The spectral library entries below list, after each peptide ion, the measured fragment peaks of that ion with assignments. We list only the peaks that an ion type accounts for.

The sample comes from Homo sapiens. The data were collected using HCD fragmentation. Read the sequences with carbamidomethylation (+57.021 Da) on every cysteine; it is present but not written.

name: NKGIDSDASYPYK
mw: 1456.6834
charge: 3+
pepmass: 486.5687
mz: [129.1025, 130.0865, 131.0817, 136.0759, 143.1181, 147.1130, 159.0766, 171.1131, 175.0716, 185.0561, 198.1237, 203.0665, 226.1188, 233.1286, 243.1452, 261.1237, 283.1404, 292.1660, 300.1669, 310.1764, 385.2555, 389.2186, 407.2293, 413.2509, 528.2786, 570.2933, 657.3249, 728.3625, 730.3375]
I: [0.510, 0.177, 0.052, 0.866, 0.125, 0.343, 0.093, 0.082, 0.080, 0.067, 0.054, 0.111, 0.178, 0.618, 0.140, 0.326, 0.050, 0.057, 0.102, 0.362, 0.052, 0.057, 1.000, 0.117, 0.102, 0.171, 0.175, 0.117, 0.146]
label: ["y1-H2O", "y1-NH3", "internal-AS-CO", "Y immonium", "internal-GI-CO", "y1", "internal-AS", "internal-GI", "internal-DS-CO", "internal-DS-H2O", "b4-H2O(2+)", "internal-DS", "b2-NH3", "internal-YP-CO", "b2", "internal-YP", "b3-NH3", "y2-H2O", "b3", "y2", "a4", "y3-H2O", "y3", "b4", "b5", "y4", "y5", "y6", "b7"]
Estimated confidence: almost certain

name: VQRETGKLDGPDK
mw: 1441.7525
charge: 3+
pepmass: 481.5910
mz: [129.1019, 130.0859, 147.1125, 186.1233, 213.0866, 228.1326, 262.1383, 270.1077, 359.1922, 400.2241, 416.2129, 447.7605, 456.7659, 475.5856, 475.9190, 513.2770, 514.2772, 531.2387, 542.7882, 599.8008, 608.3165, 614.3243, 626.3124, 644.3219, 648.8289, 663.3408, 663.8386, 671.3440, 672.3471, 799.4397]
I: [1.000, 0.296, 0.351, 0.134, 0.077, 0.075, 0.073, 0.125, 0.158, 0.244, 0.775, 0.270, 0.302, 0.148, 0.246, 0.099, 0.376, 0.776, 0.132, 0.104, 0.117, 0.167, 0.107, 0.674, 0.486, 0.078, 0.167, 0.441, 0.622, 0.462]
label: ["y1-H2O", "y1-NH3", "y1", "internal-GK", "internal-PD", "b2", "y2", "internal-DGP", "y3", "b7(2+)", "y4", "b8-H2O(2+)", "b8(2+)", "parent-H2O(3+)", "parent-NH3(3+)", "b4", "b9(2+)", "y5", "b10(2+)", "y11-NH3(2+)", "y11(2+)", "b5", "y6-H2O", "y6", "b12(2+)", "y12-H2O(2+)", "y12-NH3(2+)", "b6", "y12(2+)", "b7"]
Estimated confidence: almost certain

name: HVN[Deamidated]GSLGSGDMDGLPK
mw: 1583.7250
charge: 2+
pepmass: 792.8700
mz: [110.0716, 129.1022, 143.1180, 147.1129, 171.1130, 209.1398, 226.1549, 237.1346, 244.1655, 334.1507, 352.1615, 383.1914, 414.2710, 609.3018, 660.3382, 724.3401, 775.3604, 783.8653, 925.4016, 976.4431, 1056.4497, 1171.4652, 1228.4899, 1233.5785, 1313.5789, 1323.5646, 1331.5842, 1341.5724, 1348.6049, 1447.6815]
I: [0.277, 0.104, 0.050, 0.083, 0.047, 0.742, 0.170, 0.738, 1.000, 0.071, 0.197, 0.061, 0.231, 0.073, 0.114, 0.086, 0.057, 0.100, 0.115, 0.116, 0.050, 0.102, 0.136, 0.189, 0.119, 0.063, 0.058, 0.394, 0.570, 0.063]
label: ["H immonium", "y1-H2O", "internal-LG-CO", "y1", "internal-LG", "a2", "y2-H2O", "b2", "y2", "b3-H2O", "b3", "internal-DGLP", "y4", "b6", "y6", "y15(2+)", "y7", "parent-H2O(2+)", "b10", "y10", "b11", "b12", "b13", "y13", "a14", "b14-H2O", "y14-NH3", "b14", "y14", "y15"]
Estimated confidence: almost certain

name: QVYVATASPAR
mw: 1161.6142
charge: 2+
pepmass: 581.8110
mz: [136.0751, 175.1179, 200.1383, 210.1226, 211.1060, 228.1330, 235.1426, 263.1395, 326.1799, 343.2076, 373.1845, 374.1676, 391.1941, 430.2389, 472.2523, 501.2748, 602.3248, 655.3480, 673.3591, 772.4258, 935.4908]
I: [0.821, 0.178, 0.771, 0.547, 0.038, 0.303, 0.208, 0.050, 0.200, 0.128, 0.210, 0.281, 0.185, 0.227, 0.076, 0.266, 0.545, 0.135, 1.000, 0.361, 0.687]
label: ["Y immonium", "y1", "a2", "b2-H2O", "b2-NH3", "b2", "internal-VY-CO", "internal-VY", "y3-NH3", "y3", "b3-H2O", "b3-NH3", "b3", "y4", "b4-H2O", "y5", "y6", "y7-H2O", "y7", "y8", "y9"]
Estimated confidence: almost certain

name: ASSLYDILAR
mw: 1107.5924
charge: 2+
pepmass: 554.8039
mz: [131.0816, 136.0757, 141.0658, 159.0766, 173.1286, 175.1190, 201.1234, 228.0980, 229.1186, 229.1294, 246.1085, 246.1561, 279.0976, 341.1819, 342.2138, 359.2403, 392.1820, 472.3241, 479.2134, 587.3511, 750.4147, 863.4986, 950.5305, 1037.5604]
I: [0.103, 0.215, 0.036, 0.098, 0.248, 0.168, 0.092, 0.358, 0.027, 0.044, 0.053, 0.067, 0.055, 0.048, 0.036, 0.139, 0.085, 0.509, 0.033, 0.524, 1.000, 0.222, 0.286, 0.044]
label: ["a2", "Y immonium", "b2-H2O", "b2", "internal-SL-CO", "y1", "internal-SL", "b3-H2O", "internal-DI", "y2-NH3", "b3", "y2", "internal-YD", "b4-H2O", "y3-NH3", "y3", "internal-LYD", "y4", "internal-SLYD", "y5", "y6", "y7", "y8", "y9"]
Estimated confidence: almost certain